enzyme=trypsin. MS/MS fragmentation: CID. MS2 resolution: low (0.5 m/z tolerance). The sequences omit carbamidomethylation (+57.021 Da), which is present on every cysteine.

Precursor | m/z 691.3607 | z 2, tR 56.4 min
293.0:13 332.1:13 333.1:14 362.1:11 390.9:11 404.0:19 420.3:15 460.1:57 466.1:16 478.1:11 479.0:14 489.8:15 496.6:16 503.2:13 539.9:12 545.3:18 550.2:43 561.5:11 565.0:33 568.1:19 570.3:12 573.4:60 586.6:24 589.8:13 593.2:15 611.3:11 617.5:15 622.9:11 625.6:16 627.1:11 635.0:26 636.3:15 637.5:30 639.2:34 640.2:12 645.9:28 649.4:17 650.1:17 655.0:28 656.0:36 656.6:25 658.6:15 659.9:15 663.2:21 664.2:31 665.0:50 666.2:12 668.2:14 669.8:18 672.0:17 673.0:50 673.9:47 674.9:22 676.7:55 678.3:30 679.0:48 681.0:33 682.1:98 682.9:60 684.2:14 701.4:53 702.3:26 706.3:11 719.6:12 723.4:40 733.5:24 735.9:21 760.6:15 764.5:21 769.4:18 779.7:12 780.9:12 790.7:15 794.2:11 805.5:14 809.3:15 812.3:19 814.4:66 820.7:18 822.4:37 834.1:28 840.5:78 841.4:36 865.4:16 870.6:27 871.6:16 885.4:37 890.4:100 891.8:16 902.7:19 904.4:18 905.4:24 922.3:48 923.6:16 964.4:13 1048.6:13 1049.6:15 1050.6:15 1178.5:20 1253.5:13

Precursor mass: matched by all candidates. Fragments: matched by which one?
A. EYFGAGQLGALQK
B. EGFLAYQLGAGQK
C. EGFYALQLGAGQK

C, that is, EGFYALQLGAGQK. b and y ions matched: 8 for A, 10 for B and 13 for C.

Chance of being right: 0.99
Fragment matches:
mz,ion
332.1,y(3) +GQK
460.1,y(5) +GA
573.4,y(6) +L
701.4,y(7) +Q
814.4,y(8) +L
885.4,y(9) +A
1048.6,y(10) +Y
568.1,b(5)
809.3,b(7) +LQ
922.3,b(8) +L
1178.5,y(11)-NH3
550.2,b(5)-H2O
663.2,b(6)-H2O
904.4,b(8)-H2O
682.1,p-H2O++
702.3,y(7) 13C